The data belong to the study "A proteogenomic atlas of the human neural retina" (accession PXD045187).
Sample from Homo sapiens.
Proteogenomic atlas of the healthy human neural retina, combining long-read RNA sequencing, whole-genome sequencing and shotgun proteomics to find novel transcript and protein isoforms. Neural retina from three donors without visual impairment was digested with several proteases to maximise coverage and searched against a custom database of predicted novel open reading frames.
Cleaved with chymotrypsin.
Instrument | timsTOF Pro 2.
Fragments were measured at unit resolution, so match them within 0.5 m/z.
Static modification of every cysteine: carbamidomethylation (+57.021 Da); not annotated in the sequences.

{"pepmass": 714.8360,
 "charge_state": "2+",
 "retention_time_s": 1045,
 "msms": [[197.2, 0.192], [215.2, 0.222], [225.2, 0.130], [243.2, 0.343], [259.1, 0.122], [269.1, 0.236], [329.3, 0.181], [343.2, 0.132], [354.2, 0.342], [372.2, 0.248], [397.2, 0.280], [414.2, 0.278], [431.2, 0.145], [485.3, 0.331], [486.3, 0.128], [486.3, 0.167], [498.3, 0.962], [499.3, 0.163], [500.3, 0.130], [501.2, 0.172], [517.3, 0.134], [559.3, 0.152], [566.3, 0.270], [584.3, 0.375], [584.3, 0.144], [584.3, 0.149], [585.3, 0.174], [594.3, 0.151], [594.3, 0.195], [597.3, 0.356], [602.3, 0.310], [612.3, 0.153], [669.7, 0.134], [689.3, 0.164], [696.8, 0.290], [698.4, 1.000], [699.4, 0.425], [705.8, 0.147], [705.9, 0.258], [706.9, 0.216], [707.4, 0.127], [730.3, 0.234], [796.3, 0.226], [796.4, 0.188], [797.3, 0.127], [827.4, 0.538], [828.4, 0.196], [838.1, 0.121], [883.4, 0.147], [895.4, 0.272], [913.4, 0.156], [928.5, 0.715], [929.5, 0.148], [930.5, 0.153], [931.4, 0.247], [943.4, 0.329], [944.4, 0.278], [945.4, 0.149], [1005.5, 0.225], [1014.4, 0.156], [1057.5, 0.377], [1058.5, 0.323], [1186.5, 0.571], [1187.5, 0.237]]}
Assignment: EIEETETVTKSY (confidence 99%)
PTMs: none; Formula: C61H97N13O26; Precursor mass error: -6.5 ppm; Bonds covered: 9 of 11; Protein match: Caldesmon (CALD1, Q05682); Protein positions: 161-172; Neutral mass: 1427.657 Da; Residues the ladder does not order: E1-I2, S11-Y12
What each peak is:
mz,ion
269.1,y2
397.2,y3
498.3,y4
597.3,y5
698.4,y6
827.4,y7
414.2,y7^2
928.5,y8
1057.5,y9
1186.5,y10
243.2,b2
372.2,b3
501.2,b4
602.3,b5
931.4,b8
225.2,b2-H2O
354.2,b3-H2O
584.3,b5-H2O
913.4,b8-H2O
1014.4,b9-H2O
215.2,a2
705.9,prec-H2O^2
499.3,y4+i
699.4,y6+i
828.4,y7+i
929.5,y8+i
1187.5,y10+i